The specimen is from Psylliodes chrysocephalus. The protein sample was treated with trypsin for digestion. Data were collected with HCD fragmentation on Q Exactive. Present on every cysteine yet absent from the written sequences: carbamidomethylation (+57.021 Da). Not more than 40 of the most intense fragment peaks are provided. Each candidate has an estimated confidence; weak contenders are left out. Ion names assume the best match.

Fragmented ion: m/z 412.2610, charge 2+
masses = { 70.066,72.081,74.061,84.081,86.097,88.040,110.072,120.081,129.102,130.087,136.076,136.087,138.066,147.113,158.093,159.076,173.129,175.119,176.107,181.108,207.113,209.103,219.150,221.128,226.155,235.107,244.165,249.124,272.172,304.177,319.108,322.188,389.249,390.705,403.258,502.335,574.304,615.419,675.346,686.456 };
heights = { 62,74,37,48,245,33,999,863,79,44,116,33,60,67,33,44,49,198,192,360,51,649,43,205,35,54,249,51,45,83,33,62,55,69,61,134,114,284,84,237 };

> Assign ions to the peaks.
74.06 is imm. T | 86.10 is imm. L/I | 110.07 is imm. H | 158.09 is y1-NH3 | 175.12 is y1 | 181.11 is a2 | 209.10 is b2 | 304.18 is b3-H2O | 322.19 is b3 | 389.25 is y3 | 403.26 is precursor-H2O²⁺ | 502.34 is y4 | 615.42 is y5 | 686.46 is y6

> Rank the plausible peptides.
1. HAILTIR	0.99

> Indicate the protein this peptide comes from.
non-specific serine/threonine protein kinase (PSYICH_LOCUS4557, A0A9P0CR31), residues 7753 to 7759.

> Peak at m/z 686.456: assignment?
Assignment for m/z 686.456: y6, i.e. the last 6 residues (AILTIR), charge 1+.